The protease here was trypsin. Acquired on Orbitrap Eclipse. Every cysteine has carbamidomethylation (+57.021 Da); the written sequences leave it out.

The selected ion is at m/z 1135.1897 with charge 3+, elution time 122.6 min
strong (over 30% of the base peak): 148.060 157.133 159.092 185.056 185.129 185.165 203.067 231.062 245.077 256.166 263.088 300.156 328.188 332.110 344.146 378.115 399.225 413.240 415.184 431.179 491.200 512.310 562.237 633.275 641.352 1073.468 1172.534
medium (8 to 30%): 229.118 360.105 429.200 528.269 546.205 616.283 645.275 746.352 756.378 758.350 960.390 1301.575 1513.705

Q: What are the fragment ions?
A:
y1: 148.060
y2: 263.088
y3: 378.115
y4: 491.200
y5: 562.237
y6: 633.275
y7: 746.352
b3: 328.188
b4: 399.225
b5: 512.310
b6: 641.352
b7: 756.378
b10: 1073.468
b11: 1172.534
b14: 1513.705
y2-H2O: 245.077
y3-H2O: 360.105
a2: 185.165
internal AL-CO: 157.133
internal DS-H2O: 185.056
internal AL: 185.129
internal DS: 203.067
internal EV: 229.118
internal DD: 231.062
internal LAA: 256.166
internal DAL: 300.156
internal EDS: 332.110
internal DEV: 344.146
internal EVLA: 413.240
internal ALDD: 415.184
internal DALE: 429.200
internal VSDE: 431.179
immonium W: 159.092

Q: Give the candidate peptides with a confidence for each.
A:
  LVDALEDSDDVQNVWTNVDVSDEVLAALDDE (confidence 99%)

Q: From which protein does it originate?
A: Probable transcriptional regulatory protein Rv2603c (Rv2603c, P9WGA5), residues 221 to 251.